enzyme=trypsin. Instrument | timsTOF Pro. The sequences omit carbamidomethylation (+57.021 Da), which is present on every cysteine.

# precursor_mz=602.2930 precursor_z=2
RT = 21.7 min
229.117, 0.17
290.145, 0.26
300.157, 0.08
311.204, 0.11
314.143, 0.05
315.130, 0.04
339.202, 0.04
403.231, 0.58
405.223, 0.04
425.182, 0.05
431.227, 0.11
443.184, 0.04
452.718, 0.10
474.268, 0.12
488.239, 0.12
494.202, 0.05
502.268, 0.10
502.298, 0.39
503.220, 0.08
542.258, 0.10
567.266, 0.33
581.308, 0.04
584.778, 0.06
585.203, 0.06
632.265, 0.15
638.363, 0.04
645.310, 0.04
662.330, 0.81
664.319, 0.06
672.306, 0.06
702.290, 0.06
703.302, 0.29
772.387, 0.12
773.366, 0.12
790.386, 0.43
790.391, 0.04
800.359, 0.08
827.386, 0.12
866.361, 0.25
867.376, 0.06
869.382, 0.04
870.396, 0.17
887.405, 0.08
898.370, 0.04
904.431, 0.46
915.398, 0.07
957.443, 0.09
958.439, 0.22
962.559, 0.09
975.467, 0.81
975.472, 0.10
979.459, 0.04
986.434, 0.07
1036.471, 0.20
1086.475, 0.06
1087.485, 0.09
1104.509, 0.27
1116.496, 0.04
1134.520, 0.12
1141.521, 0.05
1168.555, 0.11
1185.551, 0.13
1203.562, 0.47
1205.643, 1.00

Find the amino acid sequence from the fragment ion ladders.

In neutral form, the 2+ precursor at m/z 602.2930 has a mass of 1202.571 Da.

y series from the C-terminal end, starting value H2O + H+ (19.018):
y2 290.145: +271.127 = a gap consistent with D + R
y3 403.231: +113.086 = L/I
y4 502.298: +99.067 = V
y5 662.330: +160.032 = C(+57.02)
y6 790.386: +128.056 = Q
y7 904.431: +114.045 = N
y8 975.467: +71.036 = A
y9 1104.509: +129.042 = E
Gap between the last y ion and the whole peptide (MH+): 99.07 = V

The b series goes from the N-terminus, and its starting value is a proton (1.007):
b2 229.117: +228.110 = a gap consistent with D + L/I, or E + V, or M + P
b3 300.157: +71.040 = A
b5 542.258: +242.101 = a gap consistent with N + Q
b6 702.290: +160.032 = C(+57.02)

Putting the steps together: VEANQCVL[271.127 Da]. This is not a full sequence. Any L could be I.

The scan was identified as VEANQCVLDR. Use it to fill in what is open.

271.127 = DR (calculated 271.128)
Whole peptide: calculated 1202.571 Da, measured 1202.571.

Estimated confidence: very high, 99%
Fragment assignments: {"229.117": "b2", "290.145": "y2", "300.157": "b3", "314.143": "int ANQ", "315.130": "int EAN", "403.231": "y3", "452.718": "y7++", "488.239": "y8++", "502.298": "y4", "542.258": "b5", "645.310": "y5-NH3", "662.330": "y5", "702.290": "b6", "773.366": "y6-NH3", "790.386": "y6", "887.405": "y7-NH3", "904.431": "y7", "958.439": "y8-NH3", "975.467": "y8", "1087.485": "y9-NH3", "1104.509": "y9"}